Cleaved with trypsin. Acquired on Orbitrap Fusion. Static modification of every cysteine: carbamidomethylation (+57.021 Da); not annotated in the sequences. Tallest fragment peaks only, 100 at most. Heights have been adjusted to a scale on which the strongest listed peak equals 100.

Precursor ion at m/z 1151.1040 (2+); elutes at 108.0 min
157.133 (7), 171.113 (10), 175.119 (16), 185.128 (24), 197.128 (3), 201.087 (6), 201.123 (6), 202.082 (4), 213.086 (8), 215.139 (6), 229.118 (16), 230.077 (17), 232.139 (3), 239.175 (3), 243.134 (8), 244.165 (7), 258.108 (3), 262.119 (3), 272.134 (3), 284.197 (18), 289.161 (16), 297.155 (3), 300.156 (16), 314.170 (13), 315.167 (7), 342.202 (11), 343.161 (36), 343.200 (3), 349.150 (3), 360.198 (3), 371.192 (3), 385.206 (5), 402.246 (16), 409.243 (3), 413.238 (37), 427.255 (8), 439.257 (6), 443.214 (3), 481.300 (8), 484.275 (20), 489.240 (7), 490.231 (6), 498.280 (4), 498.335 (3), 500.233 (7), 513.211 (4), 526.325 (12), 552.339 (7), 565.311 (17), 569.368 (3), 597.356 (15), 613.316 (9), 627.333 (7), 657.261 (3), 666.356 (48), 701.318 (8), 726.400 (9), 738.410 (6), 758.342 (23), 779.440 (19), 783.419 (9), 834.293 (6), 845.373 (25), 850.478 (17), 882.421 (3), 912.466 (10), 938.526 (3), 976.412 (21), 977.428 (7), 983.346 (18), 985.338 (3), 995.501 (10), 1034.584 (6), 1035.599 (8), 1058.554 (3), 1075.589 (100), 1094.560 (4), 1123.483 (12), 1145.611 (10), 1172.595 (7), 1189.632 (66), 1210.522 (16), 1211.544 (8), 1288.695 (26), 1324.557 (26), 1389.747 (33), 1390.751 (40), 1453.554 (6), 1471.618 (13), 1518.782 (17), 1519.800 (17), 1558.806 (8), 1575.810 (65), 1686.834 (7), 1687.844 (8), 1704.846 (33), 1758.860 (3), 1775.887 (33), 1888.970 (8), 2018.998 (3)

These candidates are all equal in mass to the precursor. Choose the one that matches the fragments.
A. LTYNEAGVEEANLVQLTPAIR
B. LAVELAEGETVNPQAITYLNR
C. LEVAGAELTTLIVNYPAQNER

Answer: B
b and y ions matched to peaks: 3 for A, 25 for B and 8 for C.

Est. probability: 99%
What each peak is: 1075.589 y9+, 1189.632 y10+, 1575.810 y14+, 666.356 y5+, 1390.751 y12+ iso1, 413.238 b4+, 1389.747 y12+, 1704.846 y15+, 1775.887 y16+, 1288.695 y11+, 185.128 b2+, 779.440 y6+, 284.197 b3+, 565.311 y4+, 850.478 y7+, 1518.782 y13+, 300.156 AVE internal, 402.246 y3+, 229.118 VE internal, 289.161 y2+, 175.119 y1+, 597.356 b6+, 314.170 ELA internal, 526.325 b5+, 342.202 VEL internal, 995.501 b10-H2O+, 171.113 AV internal, 912.466 b9+, 783.419 b8+, 726.400 b7+, 1888.970 y17+, 243.134 EL internal, 1687.844 y15-H2O+ iso1, 1172.595 y10-NH3+, 1686.834 y15-H2O+, 315.167 TVN internal, 157.133 a2+, 201.087 AE internal, 201.123 TV internal, 215.139 IT internal, 1094.560 y20++, 569.368 a6+, 1758.860 y16-NH3+, 1058.554 y9-NH3+, 297.155 PQA internal, 371.192 LAEG internal, 443.214 ELAE internal, 272.134 y2-NH3+, 258.108 AEG internal, 197.128 IT-H2O internal